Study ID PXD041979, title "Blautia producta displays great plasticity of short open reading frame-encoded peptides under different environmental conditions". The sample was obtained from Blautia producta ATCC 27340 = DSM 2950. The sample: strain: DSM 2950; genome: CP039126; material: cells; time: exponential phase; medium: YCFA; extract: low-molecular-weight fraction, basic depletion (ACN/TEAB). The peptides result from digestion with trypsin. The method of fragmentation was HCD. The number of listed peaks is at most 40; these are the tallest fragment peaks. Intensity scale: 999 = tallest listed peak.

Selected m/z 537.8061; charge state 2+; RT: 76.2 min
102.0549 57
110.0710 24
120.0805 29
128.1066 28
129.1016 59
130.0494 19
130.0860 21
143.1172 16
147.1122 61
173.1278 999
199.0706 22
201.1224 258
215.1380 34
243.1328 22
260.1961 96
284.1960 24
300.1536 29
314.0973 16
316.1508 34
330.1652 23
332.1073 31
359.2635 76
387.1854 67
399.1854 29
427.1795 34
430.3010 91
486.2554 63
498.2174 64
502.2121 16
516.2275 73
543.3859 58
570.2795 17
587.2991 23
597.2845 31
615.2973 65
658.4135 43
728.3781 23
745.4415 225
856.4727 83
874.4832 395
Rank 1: SLESDIAVLK (almost certain)
PTMs: none
Formula: C47H83N11O17
Precursor mass error: +0.8 ppm
Matched intensity: 84%
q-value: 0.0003
Protein's organism: Blautia producta
Order taken from the database: S1-L2
Peaks accounted for: 173.1278 = a2, 874.4832 = y8, 201.1224 = b2, 745.4415 = y7, 260.1961 = y2, 430.3010 = y4, 856.4727 = y8-H2O, 359.2635 = y3, 387.1854 = internal SDIA, 147.1122 = y1, 129.1016 = y1-H2O, 543.3859 = y5, 102.0549 = E immonium, 658.4135 = y6, 215.1380 = internal LE-CO, 316.1508 = internal SDI, 332.1073 = internal ESD, 300.1536 = internal DIA, 399.1854 = b4-H2O, 284.1960 = internal IAV, 330.1652 = b3, 243.1328 = internal LE, 130.0860 = y1-NH3, 314.0973 = internal ESD-H2O